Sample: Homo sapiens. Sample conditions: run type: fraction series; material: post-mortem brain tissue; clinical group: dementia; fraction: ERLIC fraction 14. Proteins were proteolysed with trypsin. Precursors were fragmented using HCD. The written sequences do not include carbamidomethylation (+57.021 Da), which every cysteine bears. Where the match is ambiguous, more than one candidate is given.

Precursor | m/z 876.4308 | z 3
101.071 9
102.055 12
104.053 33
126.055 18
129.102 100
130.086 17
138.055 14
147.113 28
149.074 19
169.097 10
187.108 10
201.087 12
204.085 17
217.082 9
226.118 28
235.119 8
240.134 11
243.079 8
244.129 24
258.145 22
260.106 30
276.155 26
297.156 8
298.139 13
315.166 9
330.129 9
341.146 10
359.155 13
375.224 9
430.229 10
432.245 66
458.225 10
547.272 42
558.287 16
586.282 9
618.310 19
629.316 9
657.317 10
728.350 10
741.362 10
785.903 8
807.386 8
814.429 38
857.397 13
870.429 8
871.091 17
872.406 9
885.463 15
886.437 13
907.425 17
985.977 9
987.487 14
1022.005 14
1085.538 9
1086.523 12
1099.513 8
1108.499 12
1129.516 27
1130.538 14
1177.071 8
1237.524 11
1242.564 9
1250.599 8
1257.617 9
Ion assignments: y1 (147.11); y2 (276.16); y3 (375.22); y4 (432.25); y5 (547.27); y6 (618.31); y8 (814.43); y9 (885.46); y11 (1129.52); y12 (1257.62); y12²⁺ (629.32); y15²⁺ (785.90); y19²⁺ (985.98); y21²⁺ (1085.54); b2 (244.13); b3 (359.16); b4 (458.23); b5 (586.28); b6 (657.32); b7 (728.35); b8 (857.40); b12 (1242.56); b15²⁺ (807.39); b17²⁺ (907.43); y1-H2O (129.10); y1-NH3 (130.09); y2-H2O (258.15); b2-H2O (226.12); b3-H2O (341.15); b14-NH3²⁺ (741.36); a4 (430.23); a5 (558.29); precursor-H2O³⁺ (870.43); int. AP (169.10); int. AE (201.09); int. EAP (298.14); int. DDV (330.13); Q immonium (101.07); E immonium (102.06)
Top hit: KDDVQAAEAEANKKDEAPVADGVEK
Match probability: 0.99
Modified residues: none | Theoretical neutral mass: 2626.2722 Da | Mass error: -0.6 ppm | Species: Homo sapiens | Neutral mass: 2626.271 Da | Order taken from the database: K1-D2, A9-E10, A11-N12, P18-V19